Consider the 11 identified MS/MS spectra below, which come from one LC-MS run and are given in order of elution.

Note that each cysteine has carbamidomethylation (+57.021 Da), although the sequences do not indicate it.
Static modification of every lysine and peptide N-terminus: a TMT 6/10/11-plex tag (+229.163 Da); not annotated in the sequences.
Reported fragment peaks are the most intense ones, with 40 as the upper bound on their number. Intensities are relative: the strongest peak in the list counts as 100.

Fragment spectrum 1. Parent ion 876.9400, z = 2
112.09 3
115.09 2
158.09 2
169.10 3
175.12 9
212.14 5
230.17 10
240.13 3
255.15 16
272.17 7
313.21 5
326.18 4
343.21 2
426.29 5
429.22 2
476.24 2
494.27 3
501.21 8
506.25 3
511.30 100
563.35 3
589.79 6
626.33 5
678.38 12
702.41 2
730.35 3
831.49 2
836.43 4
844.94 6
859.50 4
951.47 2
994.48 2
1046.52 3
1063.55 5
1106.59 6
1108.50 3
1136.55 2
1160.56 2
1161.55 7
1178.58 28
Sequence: M(+15.99)LHDNRDDPAAPR, secure
Explained intensity: 79%
Labelled peaks:
imm(R-NH3) 112.09
y(1)-NH3 158.09
int. PA 169.10
y(1) 175.12
whole tag 230.17
int. PAA 240.13
y(2)-NH3 255.15
y(2) 272.17
y(3)-NH3 326.18
y(3) 343.21
b(2)-CH4SO 426.29
y(5)-NH3 494.27
int. DNRD 501.21
y(9)²⁺ 506.25
y(5) 511.30
b(3)-CH4SO 563.35
y(6) 626.33
b(4)-CH4SO 678.38
precursor-CH4SO²⁺ 844.94
y(9)-NH3 994.48
b(7)-CH4SO 1063.55
b(8)-CH4SO 1178.58

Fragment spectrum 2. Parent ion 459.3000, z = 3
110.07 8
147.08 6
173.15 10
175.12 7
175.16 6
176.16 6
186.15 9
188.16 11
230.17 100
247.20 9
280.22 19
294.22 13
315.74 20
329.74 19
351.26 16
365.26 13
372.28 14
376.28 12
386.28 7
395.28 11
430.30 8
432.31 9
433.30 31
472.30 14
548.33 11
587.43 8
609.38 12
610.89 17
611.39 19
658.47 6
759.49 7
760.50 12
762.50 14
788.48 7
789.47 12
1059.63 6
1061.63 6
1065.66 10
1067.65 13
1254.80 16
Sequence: KAAVDGK, probable
Explained intensity: 43%
Labelled peaks:
whole tag 230.17
b(1)²⁺ 294.22
b(2)²⁺ 329.74
b(3)²⁺ 365.26
y(1) 376.28
y(2) 433.30
b(5)²⁺ 472.30
y(3) 548.33
b(1) 587.43
b(2) 658.47
y(6) 789.47

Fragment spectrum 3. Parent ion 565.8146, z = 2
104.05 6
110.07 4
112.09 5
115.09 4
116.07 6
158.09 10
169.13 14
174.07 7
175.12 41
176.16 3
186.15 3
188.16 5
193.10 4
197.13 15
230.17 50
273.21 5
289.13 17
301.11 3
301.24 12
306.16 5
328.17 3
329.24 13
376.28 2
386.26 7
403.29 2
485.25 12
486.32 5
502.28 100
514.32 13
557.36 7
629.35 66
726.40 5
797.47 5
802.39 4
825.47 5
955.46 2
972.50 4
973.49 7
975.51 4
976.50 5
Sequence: VGQDPVMR, secure
Explained intensity: 85%
Labelled peaks:
imm(M) 104.05
imm(R-NH3) 112.09
y(1)-NH3 158.09
int. PV-CO 169.13
y(1) 175.12
int. PV 197.13
whole tag 230.17
y(2)-NH3 289.13
int. GQD 301.11
a(1) 301.24
y(2) 306.16
int. PVM 328.17
b(1) 329.24
b(2) 386.26
y(4)-NH3 485.25
a(3) 486.32
y(4) 502.28
b(3) 514.32
b(4) 629.35
b(5) 726.40
a(6) 797.47
y(7) 802.39
b(6) 825.47

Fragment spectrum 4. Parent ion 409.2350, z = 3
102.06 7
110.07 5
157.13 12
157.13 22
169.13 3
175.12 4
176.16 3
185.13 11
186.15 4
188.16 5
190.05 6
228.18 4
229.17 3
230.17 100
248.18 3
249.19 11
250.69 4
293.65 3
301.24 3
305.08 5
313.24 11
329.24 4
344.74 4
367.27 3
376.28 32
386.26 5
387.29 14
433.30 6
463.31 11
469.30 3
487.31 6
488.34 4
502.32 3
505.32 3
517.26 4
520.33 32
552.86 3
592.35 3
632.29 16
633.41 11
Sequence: VGTM(+15.99)SEK, secure
Explained intensity: 42%
Labelled peaks:
imm(E) 102.06
whole tag 230.17
a(1) 301.24
b(1) 329.24
y(1) 376.28
b(2) 386.26
b(3)-H2O 469.30
b(3) 487.31
y(2) 505.32
y(3) 592.35

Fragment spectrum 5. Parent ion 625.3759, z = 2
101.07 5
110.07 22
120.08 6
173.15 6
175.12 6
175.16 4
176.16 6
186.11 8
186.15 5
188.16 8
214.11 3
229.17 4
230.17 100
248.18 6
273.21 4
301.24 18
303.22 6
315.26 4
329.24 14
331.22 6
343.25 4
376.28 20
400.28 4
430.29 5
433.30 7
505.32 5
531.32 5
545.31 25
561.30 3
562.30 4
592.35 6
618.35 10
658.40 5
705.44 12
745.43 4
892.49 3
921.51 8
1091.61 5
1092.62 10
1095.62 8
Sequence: VTDLSEK, secure
Explained intensity: 56%
Labelled peaks:
whole tag 230.17
a(1) 301.24
b(1) 329.24
y(1) 376.28
b(2) 430.29
y(2) 505.32
b(3) 545.31
y(3) 592.35
b(4) 658.40
y(4) 705.44
b(5) 745.43
y(6) 921.51

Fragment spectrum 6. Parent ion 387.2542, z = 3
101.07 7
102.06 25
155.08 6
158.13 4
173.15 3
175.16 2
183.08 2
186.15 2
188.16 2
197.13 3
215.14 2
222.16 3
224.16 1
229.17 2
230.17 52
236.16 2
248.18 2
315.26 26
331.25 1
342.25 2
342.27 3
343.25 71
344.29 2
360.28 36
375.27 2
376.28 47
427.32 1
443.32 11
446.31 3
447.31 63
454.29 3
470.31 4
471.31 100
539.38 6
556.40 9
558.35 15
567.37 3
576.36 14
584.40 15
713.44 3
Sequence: VAALEAK, probable
Explained intensity: 63%
Labelled peaks:
imm(E) 102.06
y(2)²⁺ 224.16
whole tag 230.17
y(1) 376.28
a(3) 443.32
y(2) 447.31
b(3) 471.31
a(4) 556.40
y(3)-H2O 558.35
y(3) 576.36
b(4) 584.40
b(5) 713.44

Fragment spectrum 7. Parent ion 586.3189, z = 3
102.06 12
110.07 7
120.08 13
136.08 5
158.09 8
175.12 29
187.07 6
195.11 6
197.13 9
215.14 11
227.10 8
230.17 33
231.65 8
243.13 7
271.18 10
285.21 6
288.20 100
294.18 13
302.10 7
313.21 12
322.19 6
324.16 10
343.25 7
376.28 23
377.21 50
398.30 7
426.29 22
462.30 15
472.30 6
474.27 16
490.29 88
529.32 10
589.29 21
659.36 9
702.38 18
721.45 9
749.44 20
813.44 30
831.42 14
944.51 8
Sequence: M(+15.99)LPPEIELDADLR, secure
Explained intensity: 79%
Labelled peaks:
imm(E) 102.06
y(1)-NH3 158.09
y(1) 175.12
int. DA 187.07
int. PP 195.11
int. EI-CO 215.14
int. PE 227.10
whole tag 230.17
int. EI 243.13
y(2)-NH3 271.18
y(2) 288.20
int. DAD 302.10
int. PPE 324.16
b(1) 377.21
b(2)-CH4SO 426.29
a(2) 462.30
y(4) 474.27
b(2) 490.29
y(5) 589.29
y(6) 702.38
b(5)-CH4SO 749.44
b(5) 813.44
y(7) 831.42
y(8) 944.51

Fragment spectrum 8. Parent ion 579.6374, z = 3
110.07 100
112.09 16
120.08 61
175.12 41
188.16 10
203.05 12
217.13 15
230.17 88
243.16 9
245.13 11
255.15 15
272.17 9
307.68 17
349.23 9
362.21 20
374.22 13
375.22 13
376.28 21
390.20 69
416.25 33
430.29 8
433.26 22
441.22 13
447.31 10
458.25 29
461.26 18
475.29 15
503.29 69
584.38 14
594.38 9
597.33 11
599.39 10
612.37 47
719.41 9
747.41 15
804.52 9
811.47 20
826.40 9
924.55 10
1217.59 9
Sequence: CLPFFNDRPWR, secure
Explained intensity: 55%
Labelled peaks:
imm(R-NH3) 112.09
imm(F) 120.08
y(1) 175.12
int. PF-CO 217.13
whole tag 230.17
int. PF 245.13
y(4)²⁺ 307.68
a(1) 362.21
b(1) 390.20
y(3)-NH3 441.22
y(3) 458.25
a(2) 475.29
b(2) 503.29
y(4)-NH3 597.33
a(4) 719.41
b(4) 747.41
y(6)-NH3 826.40
y(9)-NH3 1217.59

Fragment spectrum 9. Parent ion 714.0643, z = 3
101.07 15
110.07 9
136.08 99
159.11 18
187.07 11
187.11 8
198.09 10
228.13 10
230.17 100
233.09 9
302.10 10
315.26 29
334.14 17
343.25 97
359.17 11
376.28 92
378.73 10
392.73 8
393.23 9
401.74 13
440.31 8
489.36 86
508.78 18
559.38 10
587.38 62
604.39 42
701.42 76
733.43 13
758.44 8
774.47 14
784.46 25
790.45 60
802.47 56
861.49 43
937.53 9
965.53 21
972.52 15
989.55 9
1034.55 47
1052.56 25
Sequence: LPFNTYSVQAGEDLK, secure
Explained intensity: 91%
Labelled peaks:
imm(Q) 101.07
imm(Y) 136.08
int. SV-CO 159.11
int. GE 187.07
int. SV 187.11
int. VQ 228.13
whole tag 230.17
int. GED 302.10
a(1) 315.26
b(1) 343.25
int. PFN 359.17
y(1) 376.28
b(2) 440.31
y(2) 489.36
a(3) 559.38
b(3) 587.38
y(3) 604.39
b(4) 701.42
y(4) 733.43
a(5) 774.47
b(5)-H2O 784.46
y(5) 790.45
b(5) 802.47
y(6) 861.49
a(6) 937.53
b(6) 965.53
y(7)-NH3 972.52
y(7) 989.55
b(7)-H2O 1034.55
b(7) 1052.56

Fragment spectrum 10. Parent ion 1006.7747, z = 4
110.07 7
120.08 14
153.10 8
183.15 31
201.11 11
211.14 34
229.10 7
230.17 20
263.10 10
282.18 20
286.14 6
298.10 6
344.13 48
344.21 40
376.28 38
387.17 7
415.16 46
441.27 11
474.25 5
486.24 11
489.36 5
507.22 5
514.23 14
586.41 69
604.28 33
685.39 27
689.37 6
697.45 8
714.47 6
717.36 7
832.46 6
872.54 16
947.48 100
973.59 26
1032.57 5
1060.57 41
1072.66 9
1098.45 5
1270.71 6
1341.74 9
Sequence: NPPFFDIPLAPMDAVVGESADLECHVTGTQPIK, probable
Explained intensity: 95%
Labelled peaks:
imm(H) 110.07
imm(F) 120.08
int. IP-CO 183.15
int. PM-CO 201.11
int. IP 211.14
int. PM 229.10
whole tag 230.17
int. FD 263.10
int. PLA 282.18
int. DAV 286.14
int. CH 298.10
int. PMD 344.13
b(1) 344.21
y(1) 376.28
int. APMD 415.16
b(2) 441.27
y(2) 489.36
int. PFFD 507.22
int. PMDAV 514.23
y(3) 586.41
int. PPFFD 604.28
b(4) 685.39
y(4)-NH3 697.45
y(4) 714.47
int. PPFFDI 717.36
b(5) 832.46
y(6) 872.54
b(6) 947.48
y(7) 973.59
a(7) 1032.57
b(7) 1060.57
y(8) 1072.66
b(9) 1270.71
b(10) 1341.74

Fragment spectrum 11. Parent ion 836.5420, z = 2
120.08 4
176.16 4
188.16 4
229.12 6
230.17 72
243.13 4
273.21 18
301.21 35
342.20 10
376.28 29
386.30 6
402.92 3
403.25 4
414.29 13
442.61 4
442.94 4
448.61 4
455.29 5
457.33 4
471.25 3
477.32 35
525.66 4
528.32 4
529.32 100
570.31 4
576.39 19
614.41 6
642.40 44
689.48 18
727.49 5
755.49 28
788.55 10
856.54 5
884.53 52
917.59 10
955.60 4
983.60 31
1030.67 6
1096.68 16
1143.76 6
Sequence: ALDLIEVLVTK, secure
Explained intensity: 92%
Labelled peaks:
int. LD 229.12
whole tag 230.17
int. IE 243.13
a(1) 273.21
b(1) 301.21
int. LDL 342.20
y(1) 376.28
a(2) 386.30
b(2) 414.29
int. LDLI 455.29
int. DLIE 471.25
y(2) 477.32
b(3) 529.32
y(3) 576.39
a(4) 614.41
b(4) 642.40
y(4) 689.48
a(5) 727.49
b(5) 755.49
y(5) 788.55
a(6) 856.54
b(6) 884.53
y(6) 917.59
a(7) 955.60
b(7) 983.60
y(7) 1030.67
b(8) 1096.68
y(8) 1143.76

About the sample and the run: Taxon: Mus musculus. Sample conditions: material: skeletal muscle. The protease here was trypsin. Run on Q Exactive HF.